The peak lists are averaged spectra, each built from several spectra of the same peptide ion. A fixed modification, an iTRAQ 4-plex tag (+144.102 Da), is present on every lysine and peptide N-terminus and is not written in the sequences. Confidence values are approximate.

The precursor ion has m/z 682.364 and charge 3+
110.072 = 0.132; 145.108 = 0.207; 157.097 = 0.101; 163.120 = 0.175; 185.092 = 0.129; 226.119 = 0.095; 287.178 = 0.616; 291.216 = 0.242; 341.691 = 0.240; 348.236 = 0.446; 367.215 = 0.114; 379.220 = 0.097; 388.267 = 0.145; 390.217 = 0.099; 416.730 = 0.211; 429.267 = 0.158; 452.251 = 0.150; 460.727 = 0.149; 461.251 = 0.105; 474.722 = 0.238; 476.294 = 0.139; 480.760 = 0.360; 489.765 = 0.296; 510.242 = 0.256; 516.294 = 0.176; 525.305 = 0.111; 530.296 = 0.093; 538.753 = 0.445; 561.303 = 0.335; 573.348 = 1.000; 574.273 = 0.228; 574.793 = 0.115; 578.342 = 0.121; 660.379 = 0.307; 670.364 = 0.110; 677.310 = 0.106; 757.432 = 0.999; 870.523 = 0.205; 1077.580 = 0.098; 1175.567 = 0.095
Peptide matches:
  RGAPSS(ph)PAAGVLPSPQGK - likely
  RGAPS(ph)SPAAGVLPSPQGK - unlikely
The site of the modification is ambiguous.
Protein: Nucleoporin NUP188 (Nup188, Q6ZQH8)
Identified fragments for the first candidate:
110.072 = 0.132 ?; 145.108 = 0.207 tag ion; 157.097 = 0.101 int. GV; 163.120 = 0.175 ?; 185.092 = 0.129 int. PS; 226.119 = 0.095 int. PQ; 287.178 = 0.616 y4++; 291.216 = 0.242 y1; 341.691 = 0.240 b6-H3PO4++; 348.236 = 0.446 y2; 367.215 = 0.114 ?; 379.220 = 0.097 y6++; 388.267 = 0.145 ?; 390.217 = 0.099 b7-H3PO4++; 416.730 = 0.211 ?; 429.267 = 0.158 b3; 452.251 = 0.150 ?; 460.727 = 0.149 ?; 461.251 = 0.105 b9-H3PO4++; 474.722 = 0.238 b8++; 476.294 = 0.139 y3; 480.760 = 0.360 ?; 489.765 = 0.296 b10-H3PO4++; 510.242 = 0.256 b9++; 516.294 = 0.176 ?; 525.305 = 0.111 ?; 530.296 = 0.093 ?; 538.753 = 0.445 b10++; 561.303 = 0.335 ?; 573.348 = 1.000 y4; 574.273 = 0.228 ?; 574.793 = 0.115 ?; 578.342 = 0.121 ?; 660.379 = 0.307 y5; 670.364 = 0.110 ?; 677.310 = 0.106 ?; 757.432 = 0.999 y6; 870.523 = 0.205 y7; 1077.580 = 0.098 ?; 1175.567 = 0.095 b11

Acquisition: The sample under study is from Mus musculus. Peptides were fragmented with HCD.